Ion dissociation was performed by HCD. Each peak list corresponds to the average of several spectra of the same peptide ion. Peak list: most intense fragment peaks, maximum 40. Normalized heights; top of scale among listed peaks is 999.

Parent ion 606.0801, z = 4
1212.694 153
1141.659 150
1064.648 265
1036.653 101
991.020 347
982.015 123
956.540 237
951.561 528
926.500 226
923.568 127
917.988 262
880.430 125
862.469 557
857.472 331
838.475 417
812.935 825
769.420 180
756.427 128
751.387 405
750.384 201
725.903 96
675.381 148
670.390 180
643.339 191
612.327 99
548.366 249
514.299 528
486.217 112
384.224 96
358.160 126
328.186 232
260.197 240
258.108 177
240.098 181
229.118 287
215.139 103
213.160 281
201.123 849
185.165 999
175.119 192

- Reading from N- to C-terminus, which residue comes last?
  It is glycine (G).

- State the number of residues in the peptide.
  22 residues.

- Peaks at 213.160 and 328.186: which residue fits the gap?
  Taking the difference yields 115.026, in agreement with aspartate (D), residue mass 115.027.

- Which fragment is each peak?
  1141.659 = y10 | 1212.694 = y11 | 675.381 = y12++ | 725.903 = y13++ | 769.420 = y14++ | 812.935 = y15++ | 862.469 = y16++ | 926.500 = y17++ | 991.020 = y18++ | 213.160 = b2 | 328.186 = b3 | 917.988 = y17-NH3++ | 982.015 = y18-H2O++ | 185.165 = a2 | 201.123 = int VT | 215.139 = int TL | 229.118 = int DI | 240.098 = int EQ-H2O | 258.108 = int EQ | 358.160 = int DIE | 486.217 = int DIEQ

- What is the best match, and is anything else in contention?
  1) LVDIEQVSSTHAKVTLEPLERG: 99%

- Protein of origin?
  DNA-directed RNA polymerase subunit alpha (rpoA, P0A7Z4), residues 13 to 34.

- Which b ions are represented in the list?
  b2 and b3.